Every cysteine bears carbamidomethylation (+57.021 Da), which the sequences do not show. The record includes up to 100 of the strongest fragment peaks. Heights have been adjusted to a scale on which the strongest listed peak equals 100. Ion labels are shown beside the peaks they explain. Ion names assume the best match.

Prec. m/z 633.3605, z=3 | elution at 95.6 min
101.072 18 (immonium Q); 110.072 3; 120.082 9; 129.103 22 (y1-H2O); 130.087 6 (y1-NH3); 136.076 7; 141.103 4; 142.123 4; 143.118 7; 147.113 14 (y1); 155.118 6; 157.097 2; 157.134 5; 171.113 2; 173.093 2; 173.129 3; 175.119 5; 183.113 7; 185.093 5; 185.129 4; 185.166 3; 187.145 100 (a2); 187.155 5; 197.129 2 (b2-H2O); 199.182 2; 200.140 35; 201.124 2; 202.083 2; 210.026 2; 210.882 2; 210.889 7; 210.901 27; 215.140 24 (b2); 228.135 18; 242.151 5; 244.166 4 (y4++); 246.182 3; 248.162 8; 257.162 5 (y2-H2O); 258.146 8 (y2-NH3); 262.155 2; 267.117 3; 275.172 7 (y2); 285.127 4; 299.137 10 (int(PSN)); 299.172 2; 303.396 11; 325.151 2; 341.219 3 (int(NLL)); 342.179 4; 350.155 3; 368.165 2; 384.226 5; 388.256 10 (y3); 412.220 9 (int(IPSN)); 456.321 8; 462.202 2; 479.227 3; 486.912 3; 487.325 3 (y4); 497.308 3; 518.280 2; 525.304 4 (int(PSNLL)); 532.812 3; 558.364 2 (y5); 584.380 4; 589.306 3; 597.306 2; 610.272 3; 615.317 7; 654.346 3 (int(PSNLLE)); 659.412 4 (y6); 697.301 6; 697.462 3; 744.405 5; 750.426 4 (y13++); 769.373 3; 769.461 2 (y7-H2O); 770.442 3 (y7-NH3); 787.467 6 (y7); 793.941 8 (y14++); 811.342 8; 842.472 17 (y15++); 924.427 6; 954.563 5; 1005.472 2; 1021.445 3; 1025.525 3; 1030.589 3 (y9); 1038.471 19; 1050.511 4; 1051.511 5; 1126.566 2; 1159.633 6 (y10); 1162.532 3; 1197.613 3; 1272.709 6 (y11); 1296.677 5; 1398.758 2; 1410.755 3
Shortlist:
* TIPSNLLEDKQTAVLQK: 0.99
Mods: none
Elemental formula: C83H144N22O28
Theoretical neutral mass: 1897.0520 Da
Precursor mass error: +4.0 ppm
Bond coverage: 13 of 16
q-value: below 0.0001
Species: Drosophila melanogaster
Precursor neutral mass: 1897.060 Da
Residues whose order the peaks leave open: T1-I2, N5-L6, D9-K10

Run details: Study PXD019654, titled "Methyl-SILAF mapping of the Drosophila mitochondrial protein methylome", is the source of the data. Species of origin: Drosophila melanogaster. Proteins were cut into peptides with trypsin. MS/MS fragmentation: HCD.